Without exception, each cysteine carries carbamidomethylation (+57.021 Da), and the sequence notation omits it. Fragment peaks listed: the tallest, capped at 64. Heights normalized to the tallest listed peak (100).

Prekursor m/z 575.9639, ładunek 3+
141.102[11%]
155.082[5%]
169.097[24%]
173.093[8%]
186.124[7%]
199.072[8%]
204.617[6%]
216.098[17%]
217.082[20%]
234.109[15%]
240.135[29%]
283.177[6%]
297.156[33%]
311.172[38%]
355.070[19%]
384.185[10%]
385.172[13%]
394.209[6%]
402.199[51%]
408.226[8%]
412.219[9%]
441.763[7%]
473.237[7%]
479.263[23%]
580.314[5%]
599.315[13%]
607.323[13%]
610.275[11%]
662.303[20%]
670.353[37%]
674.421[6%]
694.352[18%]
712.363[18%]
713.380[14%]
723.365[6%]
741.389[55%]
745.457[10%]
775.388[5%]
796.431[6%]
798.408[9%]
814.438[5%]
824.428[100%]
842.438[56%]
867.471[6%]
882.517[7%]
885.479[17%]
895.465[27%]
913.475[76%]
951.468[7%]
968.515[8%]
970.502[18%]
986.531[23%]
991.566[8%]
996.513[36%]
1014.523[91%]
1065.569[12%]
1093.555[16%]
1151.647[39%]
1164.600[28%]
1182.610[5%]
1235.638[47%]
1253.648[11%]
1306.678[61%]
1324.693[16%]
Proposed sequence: IREEAAATATPAAAPAQS, probability 99%
Modifications: none | Elemental formula: C72H120N22O27 | Calculated mass: 1724.8693 Da | Bond coverage: 10 of 17 | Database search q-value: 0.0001 | Protein: 60S ribosomal protein L3 (LOC113506956, A0A7E5WYP5) | Location: 397-414 | Residues the ladder does not order: I1-A5, P11-A12, P15-A16, Q17-S18
Peak labels:
141.102[11%] [PA-CO internal]
155.082[5%] [AT-H2O internal]
169.097[24%] [PA internal]
173.093[8%] [AT internal]
186.124[7%] [?]
199.072[8%] [?]
204.617[6%] [?]
216.098[17%] [y2-H2O]
217.082[20%] [y2-NH3]
234.109[15%] [y2]
240.135[29%] [PAA internal]
283.177[6%] [?]
297.156[33%] [PAQ internal]
311.172[38%] [PAAA internal]
355.070[19%] [?]
384.185[10%] [y4-H2O]
385.172[13%] [y4-NH3]
394.209[6%] [?]
402.199[51%] [y4]
408.226[8%] [PAAAP internal]
412.219[9%] [?]
441.763[7%] [?]
473.237[7%] [y5]
479.263[23%] [PAAAPA internal]
580.314[5%] [?]
599.315[13%] [b5]
607.323[13%] [?]
610.275[11%] [?]
662.303[20%] [?]
670.353[37%] [b6]
674.421[6%] [?]
694.352[18%] [y8-H2O]
712.363[18%] [y8]
713.380[14%] [?]
723.365[6%] [?]
741.389[55%] [b7]
745.457[10%] [?]
775.388[5%] [?]
796.431[6%] [?]
798.408[9%] [?]
814.438[5%] [a8]
824.428[100%] [b8-H2O]
842.438[56%] [b8]
867.471[6%] [?]
882.517[7%] [?]
885.479[17%] [a9]
895.465[27%] [b9-H2O]
913.475[76%] [b9]
951.468[7%] [?]
968.515[8%] [?]
970.502[18%] [?]
986.531[23%] [a10]
991.566[8%] [?]
996.513[36%] [b10-H2O]
1014.523[91%] [b10]
1065.569[12%] [?]
1093.555[16%] [b11-H2O]
1151.647[39%] [?]
1164.600[28%] [b12-H2O]
1182.610[5%] [b12]
1235.638[47%] [b13-H2O]
1253.648[11%] [b13]
1306.678[61%] [b14-H2O]
1324.693[16%] [b14]

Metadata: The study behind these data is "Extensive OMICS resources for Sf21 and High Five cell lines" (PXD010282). The study's record names Spodoptera frugiperda and Trichoplusia ni. Experimental condition: strain: High Five; material: cells; extract: tryptic peptides, high pH reversed-phase prefractionated; method: MaxQuant Andromeda peak list, HCD FTMS. The digestion used trypsin. Multiply charged fragments may be listed at their singly charged m/z, since the data were charge-deconvoluted.